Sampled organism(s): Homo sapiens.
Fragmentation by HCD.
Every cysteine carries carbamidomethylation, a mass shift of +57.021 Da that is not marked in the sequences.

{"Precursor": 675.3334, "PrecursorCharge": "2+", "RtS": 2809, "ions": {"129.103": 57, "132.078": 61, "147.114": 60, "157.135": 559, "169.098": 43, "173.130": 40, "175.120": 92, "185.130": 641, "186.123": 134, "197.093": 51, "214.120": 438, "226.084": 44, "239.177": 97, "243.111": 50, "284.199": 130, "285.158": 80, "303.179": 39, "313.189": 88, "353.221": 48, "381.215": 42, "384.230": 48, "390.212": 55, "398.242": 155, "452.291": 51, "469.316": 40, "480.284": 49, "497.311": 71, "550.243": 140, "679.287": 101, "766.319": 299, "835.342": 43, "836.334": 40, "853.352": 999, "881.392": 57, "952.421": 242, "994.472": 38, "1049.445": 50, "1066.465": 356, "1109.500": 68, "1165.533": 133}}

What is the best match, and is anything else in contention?
AIVNVSSQ[+0.9840]CSQR (99%)

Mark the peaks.
157.135 (a2); 175.120 (y1); 185.130 (b2); 186.123 (int. VN-CO); 214.120 (int. VN); 284.199 (b3); 303.179 (y2); 313.189 (int. VNV); 381.215 (b4-NH3); 390.212 (y3); 398.242 (b4); 469.316 (a5); 480.284 (b5-NH3); 497.311 (b5); 550.243 (y4); 679.287 (y5); 766.319 (y6); 835.342 (y7-H2O); 853.352 (y7); 952.421 (y8); 1049.445 (y9-NH3); 1066.465 (y9); 1165.533 (y10)

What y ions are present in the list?
y1, y2, y3, y4, y5, y6, y7, y8, y9 and y10.

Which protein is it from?
L-xylulose reductase (DCXR, Q7Z4W1), residues 130 to 141.